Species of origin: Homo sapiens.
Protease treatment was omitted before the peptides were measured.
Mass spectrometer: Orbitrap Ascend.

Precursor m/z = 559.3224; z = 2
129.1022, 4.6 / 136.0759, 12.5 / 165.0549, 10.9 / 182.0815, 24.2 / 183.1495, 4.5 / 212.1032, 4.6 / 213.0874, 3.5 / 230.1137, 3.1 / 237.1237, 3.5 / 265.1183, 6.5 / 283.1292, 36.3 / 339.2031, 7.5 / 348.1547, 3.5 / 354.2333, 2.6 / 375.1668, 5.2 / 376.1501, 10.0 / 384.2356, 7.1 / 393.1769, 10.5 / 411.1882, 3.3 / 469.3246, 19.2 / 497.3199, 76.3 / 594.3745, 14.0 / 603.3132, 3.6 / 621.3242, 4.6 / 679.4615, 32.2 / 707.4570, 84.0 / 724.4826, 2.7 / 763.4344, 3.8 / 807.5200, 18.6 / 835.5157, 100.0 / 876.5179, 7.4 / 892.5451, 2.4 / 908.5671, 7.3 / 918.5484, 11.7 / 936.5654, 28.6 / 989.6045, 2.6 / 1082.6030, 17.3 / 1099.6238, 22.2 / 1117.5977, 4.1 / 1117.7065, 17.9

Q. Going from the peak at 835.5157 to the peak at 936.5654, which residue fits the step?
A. The distance between the peaks is 101.0497, which fits the residue mass of threonine (T), 101.0477.

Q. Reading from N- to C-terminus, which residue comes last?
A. That is tyrosine (Y).

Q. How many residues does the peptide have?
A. Its length is 9 residues.

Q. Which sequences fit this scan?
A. RINLPIQTY
P(correct): 0.99

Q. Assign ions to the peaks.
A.
y1 +Y: 182.0815
y2 +T: 283.1292
y3 +Q: 411.1882
y5 +PI: 621.3242
b3 +RIN: 384.2356
b4 +L: 497.3199
b5 +P: 594.3745
b6 +I: 707.4570
b6(2+): 354.2333
b7 +Q: 835.5157
b8 +T: 936.5654
y2-H2O: 265.1183
y3-H2O: 393.1769
y5-H2O: 603.3132
b8-H2O: 918.5484
a4: 469.3246
a6: 679.4615
a7: 807.5200
a8: 908.5671
internal-QT-H2O: 212.1032
internal-QT: 230.1137
internal-PIQ: 339.2031
imm. Y: 136.0759

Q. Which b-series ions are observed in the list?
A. b3, b4, b5, b6, b7 and b8.

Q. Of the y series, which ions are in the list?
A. y1, y2, y3 and y5.

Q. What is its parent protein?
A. Desmin (DES, P17661), residues 415 to 423.

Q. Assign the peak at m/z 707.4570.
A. m/z 707.4570 is due to b6, that is, the first 6 residues (RINLPI), charge 1+.